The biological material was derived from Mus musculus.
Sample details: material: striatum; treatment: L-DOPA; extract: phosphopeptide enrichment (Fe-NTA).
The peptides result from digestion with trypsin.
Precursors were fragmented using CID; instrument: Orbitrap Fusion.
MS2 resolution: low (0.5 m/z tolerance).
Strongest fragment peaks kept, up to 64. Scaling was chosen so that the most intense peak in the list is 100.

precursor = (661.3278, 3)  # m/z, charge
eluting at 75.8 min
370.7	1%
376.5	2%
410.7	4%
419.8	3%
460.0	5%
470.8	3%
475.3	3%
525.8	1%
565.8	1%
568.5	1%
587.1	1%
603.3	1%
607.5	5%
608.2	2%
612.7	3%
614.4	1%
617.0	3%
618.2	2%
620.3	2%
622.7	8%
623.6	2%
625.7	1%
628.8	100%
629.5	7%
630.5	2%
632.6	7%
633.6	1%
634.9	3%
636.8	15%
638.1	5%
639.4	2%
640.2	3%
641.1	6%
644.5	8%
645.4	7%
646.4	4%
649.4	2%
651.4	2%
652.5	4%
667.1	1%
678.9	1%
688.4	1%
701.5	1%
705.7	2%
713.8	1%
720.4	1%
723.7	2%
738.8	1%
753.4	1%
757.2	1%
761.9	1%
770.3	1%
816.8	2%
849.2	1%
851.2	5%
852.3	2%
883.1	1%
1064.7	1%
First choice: [TMT6plex]-RLS[Phospho]HDETNIFSTPR
Conf.: high
Other candidates: [TMT6plex]-RLSHDET[Phospho]NIFSTPR - very low
The peaks do not settle the modification site.
Modified residues: a TMT 6/10/11-plex tag on the N-terminus and phosphorylation on S3
Error: -0.3 ppm
Intensity explained: 43%
Protein: Probable G-protein coupled receptor 162 (Gpr162, Q3UN16)
Protein positions: 411-424
Observed mass: 1980.962 Da
Assigned peaks, taking the likeliest candidate: 628.8 [precursor-H3PO4³⁺]; 607.5 [y5]; 410.7 [b5-H3PO4²⁺]; 475.3 [b6-H3PO4²⁺]